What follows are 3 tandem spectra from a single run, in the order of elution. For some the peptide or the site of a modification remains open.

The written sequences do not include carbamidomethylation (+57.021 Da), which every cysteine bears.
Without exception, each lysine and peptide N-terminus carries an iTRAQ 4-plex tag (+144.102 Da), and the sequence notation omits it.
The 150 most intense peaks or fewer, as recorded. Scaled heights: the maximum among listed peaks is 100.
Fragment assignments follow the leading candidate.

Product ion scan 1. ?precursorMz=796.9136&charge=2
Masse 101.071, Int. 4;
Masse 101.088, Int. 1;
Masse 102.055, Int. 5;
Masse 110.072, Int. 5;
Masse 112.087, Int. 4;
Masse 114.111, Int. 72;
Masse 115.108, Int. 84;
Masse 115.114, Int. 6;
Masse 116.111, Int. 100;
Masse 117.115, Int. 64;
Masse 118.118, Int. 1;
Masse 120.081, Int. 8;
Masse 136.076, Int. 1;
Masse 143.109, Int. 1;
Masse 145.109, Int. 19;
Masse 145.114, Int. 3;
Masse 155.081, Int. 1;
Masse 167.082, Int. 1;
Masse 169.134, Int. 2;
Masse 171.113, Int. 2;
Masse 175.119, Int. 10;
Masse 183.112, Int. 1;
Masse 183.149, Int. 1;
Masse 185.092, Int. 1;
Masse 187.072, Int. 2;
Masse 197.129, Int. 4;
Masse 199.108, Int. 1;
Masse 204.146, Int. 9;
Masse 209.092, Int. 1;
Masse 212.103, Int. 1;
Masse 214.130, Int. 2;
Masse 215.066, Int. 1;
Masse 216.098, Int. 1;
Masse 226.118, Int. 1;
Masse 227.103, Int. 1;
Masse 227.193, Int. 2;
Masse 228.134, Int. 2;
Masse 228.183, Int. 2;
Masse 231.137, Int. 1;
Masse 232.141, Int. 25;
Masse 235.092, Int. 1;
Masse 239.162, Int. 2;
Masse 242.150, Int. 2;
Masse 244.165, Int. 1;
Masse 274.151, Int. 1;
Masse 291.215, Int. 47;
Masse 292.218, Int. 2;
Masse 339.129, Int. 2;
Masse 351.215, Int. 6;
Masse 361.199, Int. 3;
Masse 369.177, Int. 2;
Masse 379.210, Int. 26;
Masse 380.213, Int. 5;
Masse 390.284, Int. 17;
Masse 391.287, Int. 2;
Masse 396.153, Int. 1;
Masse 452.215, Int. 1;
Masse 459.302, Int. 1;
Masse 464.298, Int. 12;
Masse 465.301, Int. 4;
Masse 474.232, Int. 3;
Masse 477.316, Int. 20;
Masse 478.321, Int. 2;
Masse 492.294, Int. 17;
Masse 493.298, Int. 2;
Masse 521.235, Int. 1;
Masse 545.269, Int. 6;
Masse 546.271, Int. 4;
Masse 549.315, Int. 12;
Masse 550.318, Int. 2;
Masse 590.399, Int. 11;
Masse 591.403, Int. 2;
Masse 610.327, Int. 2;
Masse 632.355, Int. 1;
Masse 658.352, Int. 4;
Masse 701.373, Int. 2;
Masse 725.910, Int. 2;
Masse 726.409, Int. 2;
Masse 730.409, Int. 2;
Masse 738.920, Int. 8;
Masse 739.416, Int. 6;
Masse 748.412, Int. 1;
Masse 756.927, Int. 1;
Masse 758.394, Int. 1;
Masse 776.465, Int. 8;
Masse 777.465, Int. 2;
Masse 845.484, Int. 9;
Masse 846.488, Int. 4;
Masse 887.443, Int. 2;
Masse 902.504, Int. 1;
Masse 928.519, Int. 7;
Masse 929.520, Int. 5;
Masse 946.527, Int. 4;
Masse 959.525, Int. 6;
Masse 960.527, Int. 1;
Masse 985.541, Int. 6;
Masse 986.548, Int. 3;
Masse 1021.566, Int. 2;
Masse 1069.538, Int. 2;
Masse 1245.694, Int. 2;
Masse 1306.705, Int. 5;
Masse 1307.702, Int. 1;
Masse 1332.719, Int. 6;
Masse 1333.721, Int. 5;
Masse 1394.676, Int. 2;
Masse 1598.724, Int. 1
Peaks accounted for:
- 102.055: imm. E
- 114.111: reporter ion
- 115.108: reporter ion
- 115.114: reporter ion
- 116.111: reporter ion
- 117.115: reporter ion
- 118.118: reporter ion iso1
- 120.081: imm. F
- 145.109: cleaved tag
- 171.113: int(LG)
- 187.072: int(GE)
- 204.146: a1
- 232.141: b1
- 291.215: y1
- 292.218: y1 iso1
- 351.215: a2
- 361.199: b2-H2O
- 379.210: b2
- 380.213: b2 iso1
- 390.284: y2
- 391.287: y2 iso1
- 459.302: y3-H2O
- 464.298: a3
- 465.301: a3 iso1
- 477.316: y3
- 478.321: y3 iso1
- 492.294: b3
- 493.298: b3 iso1
- 549.315: b4
- 550.318: b4 iso1
- 590.399: y4
- 591.403: y4 iso1
- 632.355: b5-H2O
- 776.465: y6
- 777.465: y6 iso1
- 845.484: y7-H3PO4
- 846.488: y7-H3PO4 iso1
- 946.527: y8-H3PO4
Match: SFLGTS(+79.97)GELSVK
How sure: 75%
Alternatives: SFLGT(+79.97)SGELSVK (25%)
Too few site-determining ions to place the modification firmly.
Observed mass: 1591.813 Da

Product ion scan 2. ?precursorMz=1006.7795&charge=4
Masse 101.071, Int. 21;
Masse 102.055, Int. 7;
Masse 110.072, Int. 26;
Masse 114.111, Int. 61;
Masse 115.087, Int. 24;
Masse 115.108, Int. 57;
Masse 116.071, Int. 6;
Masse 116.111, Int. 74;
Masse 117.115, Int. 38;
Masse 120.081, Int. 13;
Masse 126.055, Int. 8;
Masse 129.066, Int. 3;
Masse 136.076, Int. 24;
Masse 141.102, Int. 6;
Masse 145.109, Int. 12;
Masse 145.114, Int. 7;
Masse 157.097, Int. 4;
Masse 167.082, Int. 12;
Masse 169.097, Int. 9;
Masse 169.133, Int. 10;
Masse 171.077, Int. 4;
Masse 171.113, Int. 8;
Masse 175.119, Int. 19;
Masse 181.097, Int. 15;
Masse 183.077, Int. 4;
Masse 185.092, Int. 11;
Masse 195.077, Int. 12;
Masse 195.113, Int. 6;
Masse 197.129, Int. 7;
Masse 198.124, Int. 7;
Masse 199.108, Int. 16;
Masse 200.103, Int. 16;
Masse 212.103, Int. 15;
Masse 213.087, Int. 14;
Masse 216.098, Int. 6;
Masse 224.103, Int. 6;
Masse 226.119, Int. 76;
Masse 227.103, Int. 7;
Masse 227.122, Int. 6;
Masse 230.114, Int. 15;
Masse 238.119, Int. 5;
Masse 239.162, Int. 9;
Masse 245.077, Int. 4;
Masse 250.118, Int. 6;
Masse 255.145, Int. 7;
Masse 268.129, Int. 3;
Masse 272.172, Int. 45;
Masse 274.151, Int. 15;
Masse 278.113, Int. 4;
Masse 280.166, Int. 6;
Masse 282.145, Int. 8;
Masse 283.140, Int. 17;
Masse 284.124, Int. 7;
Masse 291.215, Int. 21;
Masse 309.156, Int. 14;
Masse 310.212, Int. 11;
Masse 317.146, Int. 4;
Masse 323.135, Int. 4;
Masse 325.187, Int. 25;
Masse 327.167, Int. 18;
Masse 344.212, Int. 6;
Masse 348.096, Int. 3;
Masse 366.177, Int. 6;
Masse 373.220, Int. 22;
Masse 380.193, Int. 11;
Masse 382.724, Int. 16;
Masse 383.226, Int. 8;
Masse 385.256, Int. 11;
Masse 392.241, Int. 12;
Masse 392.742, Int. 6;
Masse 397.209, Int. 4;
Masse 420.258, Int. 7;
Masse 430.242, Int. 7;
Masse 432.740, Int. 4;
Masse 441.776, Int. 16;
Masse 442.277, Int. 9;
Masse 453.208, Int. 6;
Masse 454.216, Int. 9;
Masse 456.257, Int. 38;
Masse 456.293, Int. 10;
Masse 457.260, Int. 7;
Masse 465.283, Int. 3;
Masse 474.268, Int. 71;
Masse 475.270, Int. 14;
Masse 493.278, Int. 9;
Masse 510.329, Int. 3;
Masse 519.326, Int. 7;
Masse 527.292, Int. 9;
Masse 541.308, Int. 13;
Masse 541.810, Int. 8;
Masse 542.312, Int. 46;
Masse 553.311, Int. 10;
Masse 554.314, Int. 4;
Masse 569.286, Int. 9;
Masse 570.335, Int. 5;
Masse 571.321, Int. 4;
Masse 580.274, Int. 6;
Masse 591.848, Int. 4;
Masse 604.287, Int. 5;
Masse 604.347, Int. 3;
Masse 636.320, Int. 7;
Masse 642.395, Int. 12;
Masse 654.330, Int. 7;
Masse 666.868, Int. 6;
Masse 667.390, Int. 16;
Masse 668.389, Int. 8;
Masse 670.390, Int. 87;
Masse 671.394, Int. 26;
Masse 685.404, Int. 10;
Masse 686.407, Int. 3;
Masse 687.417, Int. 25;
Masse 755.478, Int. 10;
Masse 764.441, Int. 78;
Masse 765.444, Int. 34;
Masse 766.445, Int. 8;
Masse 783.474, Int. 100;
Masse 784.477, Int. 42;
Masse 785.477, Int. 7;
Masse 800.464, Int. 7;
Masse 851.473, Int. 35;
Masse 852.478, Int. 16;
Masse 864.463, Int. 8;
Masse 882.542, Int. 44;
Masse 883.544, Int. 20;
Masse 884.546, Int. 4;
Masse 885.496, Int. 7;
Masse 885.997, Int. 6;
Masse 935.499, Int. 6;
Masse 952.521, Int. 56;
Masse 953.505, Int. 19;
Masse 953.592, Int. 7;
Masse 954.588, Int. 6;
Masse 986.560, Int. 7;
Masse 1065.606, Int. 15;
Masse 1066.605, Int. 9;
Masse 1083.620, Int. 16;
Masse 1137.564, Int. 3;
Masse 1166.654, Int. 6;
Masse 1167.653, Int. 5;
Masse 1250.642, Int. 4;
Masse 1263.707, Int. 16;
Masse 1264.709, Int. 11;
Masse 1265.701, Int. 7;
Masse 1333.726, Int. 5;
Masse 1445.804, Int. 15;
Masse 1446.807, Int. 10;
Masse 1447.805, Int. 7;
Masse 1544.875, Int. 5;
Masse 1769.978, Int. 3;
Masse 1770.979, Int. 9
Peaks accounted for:
- 101.071: imm. Q
- 102.055: imm. E
- 114.111: reporter ion
- 115.108: reporter ion
- 116.111: reporter ion
- 117.115: reporter ion
- 145.109: cleaved tag
- 157.097: int(SP-CO)
- 167.082: int(SP-H2O)
- 169.133: int(PV-CO)
- 171.113: int(VA)
- 175.119: y1
- 181.097: int(TP-H2O)
- 185.092: int(SP)
- 195.113: int(PP)
- 197.129: int(PV)
- 198.124: int(PQ-CO)
- 199.108: int(TP)
- 200.103: int(AQ)
- 212.103: int(PN)
- 216.098: int(QS)
- 226.119: int(PQ)
- 227.122: int(PQ) iso1
- 230.114: int(QT)
- 255.145: y2-NH3
- 272.172: y2
- 274.151: b1
- 282.145: int(SPP)
- 283.140: int(GPQ)
- 309.156: int(PPN)
- 310.212: int(PVL)
- 317.146: int(TQS)
- 325.187: int(PQV)
- 327.167: int(PQT)
- 373.220: b2
- 380.193: int(PPNA)
- 382.724: y7++
- 383.226: y7++ iso1
- 385.256: y3
- 456.257: b3-H2O
- 456.293: y4
- 457.260: b3-H2O iso1
- 474.268: b3
- 475.270: b3 iso1
- 493.278: int(PPNAL)
- 553.311: b4-H2O
- 554.314: b4-H2O iso1
- 570.335: y5
- 571.321: b4
- 642.395: a5
- 666.868: y13-H3PO4++
- 667.390: y6
- 668.389: y6 iso1
- 670.390: b5
- 671.394: b5 iso1
- 755.478: a6
- 764.441: y7
- 765.444: y7 iso1
- 766.445: y7 iso2
- 783.474: b6
- 784.477: b6 iso1
- 785.477: b6 iso2
- 851.473: y8
- 852.478: y8 iso1
- 882.542: b7
- 883.544: b7 iso1
- 884.546: b7 iso2
- 885.496: y17-H3PO4++
- 885.997: y17-H3PO4++ iso1
- 935.499: y9-NH3
- 952.521: y9
- 1065.606: y10
- 1066.605: y10 iso1
- 1166.654: y11
- 1167.653: y11 iso1
- 1263.707: y12
- 1264.709: y12 iso1
- 1445.804: y14-H3PO4
- 1446.807: y14-H3PO4 iso1
- 1447.805: y14-H3PO4 iso2
- 1544.875: y15-H3PO4
- 1769.978: y17-H3PO4
Match: EVTPVLVAQTQSSGPQTSTTPQVLS(+79.97)PTITSPPNALPR
How sure: 98%
Share of listed intensity explained: 73%
Observed mass: 4023.089 Da
Stretches of unproven order: A8-S25

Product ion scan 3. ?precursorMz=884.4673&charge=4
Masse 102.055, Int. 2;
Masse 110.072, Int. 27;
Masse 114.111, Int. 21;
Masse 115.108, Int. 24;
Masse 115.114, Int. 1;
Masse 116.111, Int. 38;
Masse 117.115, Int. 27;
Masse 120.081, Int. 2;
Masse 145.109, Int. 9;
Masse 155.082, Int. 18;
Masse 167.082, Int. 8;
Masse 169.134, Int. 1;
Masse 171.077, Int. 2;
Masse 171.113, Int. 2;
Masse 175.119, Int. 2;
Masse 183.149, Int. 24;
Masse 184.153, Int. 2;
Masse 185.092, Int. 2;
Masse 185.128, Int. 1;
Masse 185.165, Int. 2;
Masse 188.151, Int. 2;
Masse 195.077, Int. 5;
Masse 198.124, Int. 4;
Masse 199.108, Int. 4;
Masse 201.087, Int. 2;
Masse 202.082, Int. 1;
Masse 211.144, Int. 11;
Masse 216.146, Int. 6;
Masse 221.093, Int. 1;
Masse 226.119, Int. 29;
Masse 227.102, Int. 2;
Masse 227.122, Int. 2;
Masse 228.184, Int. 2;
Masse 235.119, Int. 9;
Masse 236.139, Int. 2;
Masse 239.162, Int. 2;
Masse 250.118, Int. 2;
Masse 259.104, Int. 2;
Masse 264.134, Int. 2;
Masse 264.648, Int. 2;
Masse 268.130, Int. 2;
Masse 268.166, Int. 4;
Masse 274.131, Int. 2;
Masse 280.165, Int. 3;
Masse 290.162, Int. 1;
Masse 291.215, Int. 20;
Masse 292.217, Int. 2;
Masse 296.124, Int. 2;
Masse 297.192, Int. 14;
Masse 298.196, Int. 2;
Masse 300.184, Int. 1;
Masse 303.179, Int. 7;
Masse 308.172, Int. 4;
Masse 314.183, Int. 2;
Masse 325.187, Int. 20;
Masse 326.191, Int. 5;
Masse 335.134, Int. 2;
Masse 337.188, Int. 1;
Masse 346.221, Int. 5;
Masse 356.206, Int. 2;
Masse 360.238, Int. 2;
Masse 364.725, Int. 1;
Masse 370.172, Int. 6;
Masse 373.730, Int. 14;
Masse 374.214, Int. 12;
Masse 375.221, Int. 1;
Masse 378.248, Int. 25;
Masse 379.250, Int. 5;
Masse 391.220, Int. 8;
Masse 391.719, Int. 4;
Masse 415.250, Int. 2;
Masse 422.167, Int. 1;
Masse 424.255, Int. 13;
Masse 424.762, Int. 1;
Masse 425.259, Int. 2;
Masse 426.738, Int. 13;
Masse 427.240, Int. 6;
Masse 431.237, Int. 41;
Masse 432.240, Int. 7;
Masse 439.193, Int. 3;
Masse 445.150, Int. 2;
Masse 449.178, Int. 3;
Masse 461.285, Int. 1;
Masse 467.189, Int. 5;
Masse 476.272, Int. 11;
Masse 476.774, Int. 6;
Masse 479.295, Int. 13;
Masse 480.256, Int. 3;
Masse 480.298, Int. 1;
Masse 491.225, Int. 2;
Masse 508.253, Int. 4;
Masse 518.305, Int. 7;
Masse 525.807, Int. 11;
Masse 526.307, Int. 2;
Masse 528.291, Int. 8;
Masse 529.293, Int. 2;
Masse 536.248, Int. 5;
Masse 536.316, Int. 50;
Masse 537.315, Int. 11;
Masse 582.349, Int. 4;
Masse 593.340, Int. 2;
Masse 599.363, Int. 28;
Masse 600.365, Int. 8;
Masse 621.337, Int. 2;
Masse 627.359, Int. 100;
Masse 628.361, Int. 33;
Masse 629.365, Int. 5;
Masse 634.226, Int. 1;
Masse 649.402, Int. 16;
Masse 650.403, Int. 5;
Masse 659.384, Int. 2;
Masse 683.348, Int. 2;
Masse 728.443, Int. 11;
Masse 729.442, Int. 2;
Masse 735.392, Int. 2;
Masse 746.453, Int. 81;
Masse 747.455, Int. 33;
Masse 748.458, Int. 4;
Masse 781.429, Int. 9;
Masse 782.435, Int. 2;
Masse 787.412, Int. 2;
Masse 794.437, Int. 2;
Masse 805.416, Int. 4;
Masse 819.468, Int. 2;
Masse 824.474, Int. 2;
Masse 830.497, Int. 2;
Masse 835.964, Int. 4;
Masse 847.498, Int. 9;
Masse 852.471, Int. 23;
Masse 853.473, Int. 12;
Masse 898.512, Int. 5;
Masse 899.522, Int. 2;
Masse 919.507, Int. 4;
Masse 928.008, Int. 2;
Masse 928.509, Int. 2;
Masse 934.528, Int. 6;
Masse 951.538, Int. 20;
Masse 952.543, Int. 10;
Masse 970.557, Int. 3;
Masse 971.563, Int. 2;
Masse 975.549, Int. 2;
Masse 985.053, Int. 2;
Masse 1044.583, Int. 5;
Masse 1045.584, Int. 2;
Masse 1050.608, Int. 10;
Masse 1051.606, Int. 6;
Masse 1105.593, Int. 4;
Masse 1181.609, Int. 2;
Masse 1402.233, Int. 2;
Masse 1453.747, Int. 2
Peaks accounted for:
- 102.055: imm. E
- 110.072: imm. H
- 114.111: reporter ion
- 115.108: reporter ion
- 115.114: reporter ion
- 116.111: reporter ion
- 117.115: reporter ion
- 145.109: cleaved tag
- 155.082: int(GP)
- 167.082: int(PS-H2O)
- 171.113: int(AV)
- 183.149: int(LP-CO)
- 184.153: int(LP-CO) iso1
- 185.092: int(PS)
- 185.128: int(IA)
- 188.151: a1
- 199.108: int(PT)
- 201.087: int(AE)
- 202.082: int(NS)
- 211.144: int(LP)
- 216.146: b1
- 226.119: int(AGP)
- 227.122: int(AGP) iso1
- 235.119: int(HP)
- 259.104: int(GNS)
- 268.166: int(PLG)
- 291.215: y1
- 292.217: y1 iso1
- 303.179: b2
- 308.172: int(GLH)
- 325.187: int(AGPV)
- 326.191: int(AGPV) iso1
- 346.221: a3
- 356.206: b3-H2O
- 360.238: y2-H2O
- 364.725: y6-H2O++
- 370.172: int(PTGN)
- 373.730: y6++
- 374.214: b3
- 375.221: b3 iso1
- 378.248: y2
- 379.250: y2 iso1
- 415.250: y7-H2O++
- 424.255: y7++
- 431.237: b4
- 432.240: b4 iso1
- 461.285: y3-H2O
- 479.295: y3
- 480.298: y3 iso1
- 518.305: y4-H2O
- 528.291: b5
- 529.293: b5 iso1
- 536.316: y4
- 537.315: y4 iso1
- 599.363: a6
- 600.365: a6 iso1
- 627.359: b6
- 628.361: b6 iso1
- 629.365: b6 iso2
- 634.226: int(PS(+79.97)PTGN)
- 649.402: y5
- 650.403: y5 iso1
- 728.443: y6-H2O
- 729.442: y6-H2O iso1
- 735.392: y14-H3PO4++
- 746.453: y6
- 747.455: y6 iso1
- 748.458: y6 iso2
- 781.429: b8
- 782.435: b8 iso1
- 824.474: a9
- 835.964: b17++
- 847.498: y7
- 852.471: b9
- 853.473: b9 iso1
- 928.008: b19++
- 928.509: b19++ iso1
- 934.528: y8
- 951.538: b10
- 952.543: b10 iso1
- 975.549: b20-H2O++
- 1050.608: b11
- 1051.606: b11 iso1
- 1105.593: y10
Match: ASAGPVPGAVVIAEGLHPSLPS(+79.97)PTGNSTPLGTSK
How sure: 70%
Alternatives: ASAGPVPGAVVIAEGLHPS(+79.97)LPSPTGNSTPLGTSK (20%); ASAGPVPGAVVIAEGLHPSLPSPT(+79.97)GNSTPLGTSK (10%)
Too few site-determining ions to place the modification firmly.
Observed mass: 3533.840 Da

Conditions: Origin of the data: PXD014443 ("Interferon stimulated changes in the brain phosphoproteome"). Sample: Mus musculus. Sample conditions: material: primary astrocytes; extract: singly phosphorylated peptides; fraction: 2. Proteins were proteolysed with trypsin. Note that the instrument was Q Exactive.